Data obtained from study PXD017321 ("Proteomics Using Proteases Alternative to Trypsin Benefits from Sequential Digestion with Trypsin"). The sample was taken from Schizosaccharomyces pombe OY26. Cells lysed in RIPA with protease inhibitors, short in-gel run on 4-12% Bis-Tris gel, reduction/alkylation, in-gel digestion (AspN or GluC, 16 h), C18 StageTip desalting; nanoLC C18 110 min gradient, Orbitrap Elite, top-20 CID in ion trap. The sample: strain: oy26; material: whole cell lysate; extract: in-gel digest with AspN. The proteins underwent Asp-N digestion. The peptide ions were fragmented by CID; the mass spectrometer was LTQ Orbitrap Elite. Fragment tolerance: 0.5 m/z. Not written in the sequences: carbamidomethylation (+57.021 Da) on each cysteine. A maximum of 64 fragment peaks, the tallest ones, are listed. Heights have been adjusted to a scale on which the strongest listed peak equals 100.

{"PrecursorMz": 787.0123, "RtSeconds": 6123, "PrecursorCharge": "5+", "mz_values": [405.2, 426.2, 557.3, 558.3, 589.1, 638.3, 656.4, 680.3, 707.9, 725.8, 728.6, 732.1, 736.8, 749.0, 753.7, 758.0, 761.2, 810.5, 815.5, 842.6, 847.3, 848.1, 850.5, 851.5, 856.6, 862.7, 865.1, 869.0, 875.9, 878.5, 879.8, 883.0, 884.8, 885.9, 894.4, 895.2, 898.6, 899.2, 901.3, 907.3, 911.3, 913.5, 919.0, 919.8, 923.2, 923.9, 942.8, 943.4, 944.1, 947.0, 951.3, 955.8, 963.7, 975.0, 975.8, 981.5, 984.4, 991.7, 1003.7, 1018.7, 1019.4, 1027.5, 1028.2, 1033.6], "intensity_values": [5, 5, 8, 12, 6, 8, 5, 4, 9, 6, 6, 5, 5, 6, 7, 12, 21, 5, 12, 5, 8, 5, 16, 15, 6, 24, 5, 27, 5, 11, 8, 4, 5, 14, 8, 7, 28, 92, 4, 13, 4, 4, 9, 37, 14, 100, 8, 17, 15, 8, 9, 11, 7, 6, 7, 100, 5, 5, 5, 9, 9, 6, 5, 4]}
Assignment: [+42.0106]-AQVGRPNILNATDEDIKQLLAANCHIGSKNLEVRM
Assignment confidence: 90%
Other contenders: none
Mods: acetylation on the N-terminus; Chemical formula: C166H280N52O54S2; Calculated mass: 3930.0204 Da; Error: +1.2 ppm; Intensity explained: 11%; Cleavages seen: 7 of 34; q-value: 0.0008; Source protein: Small ribosomal subunit protein uS2A (rps001, Q9Y7L8); Residues: 2-36; Protein's organism: Schizosaccharomyces pombe; Observed mass: 3930.025 Da; Order taken from the database: A1-I8, N10-K17, L20-I26, G27-E32, V33-M35
Peak annotations: y3 405.2, y6 or b14²⁺ 761.2, y15²⁺ or a8 850.5, b8 878.5, y16²⁺ 907.3, b9 991.7, b18²⁺ 1003.7, y27³⁺ or y18-H2O²⁺ 1018.7, y18²⁺ 1027.5, y9 1033.6